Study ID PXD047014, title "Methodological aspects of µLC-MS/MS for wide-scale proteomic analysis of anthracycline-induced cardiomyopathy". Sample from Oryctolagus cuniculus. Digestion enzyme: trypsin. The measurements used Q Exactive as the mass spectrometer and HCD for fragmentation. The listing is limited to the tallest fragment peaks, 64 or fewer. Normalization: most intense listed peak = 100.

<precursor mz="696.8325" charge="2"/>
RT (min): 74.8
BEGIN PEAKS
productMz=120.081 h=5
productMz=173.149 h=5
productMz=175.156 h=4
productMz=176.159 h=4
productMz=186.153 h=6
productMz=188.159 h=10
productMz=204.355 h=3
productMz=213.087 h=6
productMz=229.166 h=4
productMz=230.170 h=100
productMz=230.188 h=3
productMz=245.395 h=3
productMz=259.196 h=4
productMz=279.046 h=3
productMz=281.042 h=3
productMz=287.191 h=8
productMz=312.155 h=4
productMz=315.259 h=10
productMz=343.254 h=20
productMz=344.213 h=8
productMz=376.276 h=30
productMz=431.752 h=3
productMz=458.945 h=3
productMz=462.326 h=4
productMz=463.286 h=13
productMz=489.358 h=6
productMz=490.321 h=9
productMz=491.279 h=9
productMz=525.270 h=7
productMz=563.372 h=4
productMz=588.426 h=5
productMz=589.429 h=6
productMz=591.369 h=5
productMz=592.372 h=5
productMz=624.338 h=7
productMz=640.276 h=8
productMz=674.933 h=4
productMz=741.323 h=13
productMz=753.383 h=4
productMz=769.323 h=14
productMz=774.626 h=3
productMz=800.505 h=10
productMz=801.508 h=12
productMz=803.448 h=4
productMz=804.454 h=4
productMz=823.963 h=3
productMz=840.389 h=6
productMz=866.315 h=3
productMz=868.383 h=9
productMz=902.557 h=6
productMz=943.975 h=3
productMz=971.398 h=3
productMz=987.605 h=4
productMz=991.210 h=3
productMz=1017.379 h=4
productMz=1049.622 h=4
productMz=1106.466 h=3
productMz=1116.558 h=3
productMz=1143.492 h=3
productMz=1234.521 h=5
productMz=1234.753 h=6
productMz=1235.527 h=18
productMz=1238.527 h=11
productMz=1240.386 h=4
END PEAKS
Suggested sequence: (+229.16)-GGFC(+45.99)EVC(+45.99)K(+229.16) 0.99
PTMs: a TMT 6/10/11-plex tag on the N-terminus, methylthio (MMTS) blocking on C4, methylthio (MMTS) blocking on C7 and a TMT 6/10/11-plex tag on K8; Chemical formula: C53[13C]8H99N11[15N]2O15S4; Precursor error: +2.1 ppm; Intensity explained: 50%; Cleavages seen: 7 of 7; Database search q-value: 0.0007; Protein: Prosaposin (PSAP, A0A5F9C0Z4); Protein positions: 413-420
Assignments:
- 120.081: imm. F
- 230.170: tag ion
- 259.196: a1+
- 287.191: b1+
- 344.213: b2+
- 376.276: y1+
- 463.286: a3+
- 491.279: b3+
- 525.270: y2+
- 624.338: y3+
- 640.276: b4+
- 741.323: a5+
- 753.383: y4+
- 769.323: b5+
- 840.389: a6+
- 868.383: b6+
- 1017.379: b7+
- 1106.466: y7+